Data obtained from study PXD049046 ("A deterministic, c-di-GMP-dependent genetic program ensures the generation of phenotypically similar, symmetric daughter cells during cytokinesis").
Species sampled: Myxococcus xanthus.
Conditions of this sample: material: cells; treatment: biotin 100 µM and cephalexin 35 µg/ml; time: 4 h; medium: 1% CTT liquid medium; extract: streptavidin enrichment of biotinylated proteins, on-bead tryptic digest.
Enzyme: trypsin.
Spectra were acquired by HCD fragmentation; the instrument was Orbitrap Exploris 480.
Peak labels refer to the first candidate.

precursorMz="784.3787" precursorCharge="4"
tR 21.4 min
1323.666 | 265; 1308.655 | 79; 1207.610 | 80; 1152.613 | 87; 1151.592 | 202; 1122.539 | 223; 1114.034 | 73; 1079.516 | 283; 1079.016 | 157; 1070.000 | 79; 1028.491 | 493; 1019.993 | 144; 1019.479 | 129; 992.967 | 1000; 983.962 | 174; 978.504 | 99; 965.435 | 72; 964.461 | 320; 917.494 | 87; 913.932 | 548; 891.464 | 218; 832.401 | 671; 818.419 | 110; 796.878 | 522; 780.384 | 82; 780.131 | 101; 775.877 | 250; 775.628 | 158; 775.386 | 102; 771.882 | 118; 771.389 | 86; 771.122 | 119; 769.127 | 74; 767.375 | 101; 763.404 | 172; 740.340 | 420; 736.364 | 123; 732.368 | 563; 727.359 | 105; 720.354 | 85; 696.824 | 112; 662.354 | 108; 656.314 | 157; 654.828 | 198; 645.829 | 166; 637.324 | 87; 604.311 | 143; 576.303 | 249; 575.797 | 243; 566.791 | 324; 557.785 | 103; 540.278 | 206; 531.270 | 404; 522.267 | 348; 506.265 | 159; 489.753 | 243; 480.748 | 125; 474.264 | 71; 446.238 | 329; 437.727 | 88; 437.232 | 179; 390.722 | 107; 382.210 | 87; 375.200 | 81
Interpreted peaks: y18(2+) = 992.967, y15(2+) = 832.401, y16(2+) = 913.932, y14(2+) = 796.878, y19(2+) = 1028.491, y13(2+) = 740.340, b10-H2O(2+) = 531.270, b8(2+) = 446.238, b11-H2O(2+) = 566.791, b19(2+) = 964.461, y20(2+) iso1 = 1079.516, b11(2+) iso1 = 576.303, b11(2+) = 575.797, b9(2+) = 489.753, y21(2+) = 1122.539, b8 = 891.464, b10(2+) = 540.278, b13(2+) = 654.828, b8-H2O(2+) = 437.232, y18-H2O(2+) = 983.962, b7 = 763.404, b13-H2O(2+) = 645.829, y4 = 506.265, y20(2+) = 1079.016, y19-NH3(2+) = 1019.993, b12(2+) = 604.311, y19-H2O(2+) = 1019.479, b9-H2O(2+) = 480.748, b14(2+) = 736.364, b15(2+) = 771.882, y12(2+) = 696.824, b6 = 662.354, b14-H2O(2+) = 727.359, prec-NH3(4+) = 780.131, b22(3+) = 767.375, b9 = 978.504, b8-NH3(2+) = 437.727, b7(2+) = 382.210, y6 = 720.354, prec-NH3(4+) iso1 = 780.384, b12 = 1207.610, y20-H2O(2+) = 1070.000, b13 = 1308.655, y21-NH3(2+) = 1114.034
Call: KPLHDATQSTAGTYALSANSREDVDEMVK (confidence 0.99)
Chemical formula: C131H212N38O49S
Mass error: -4.1 ppm
Share of listed intensity explained: 76%
Cleavages seen: 16 of 28
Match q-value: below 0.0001
From protein: Glyoxalase family protein (MXAN_6057, Q1CZI1)
Residues: 66-94
Species: Myxococcus xanthus
Measured neutral mass: 3133.486 Da
Residues the ladder does not order: K1-A6, A18-N19, S20-E22, V24-D25, E26-K29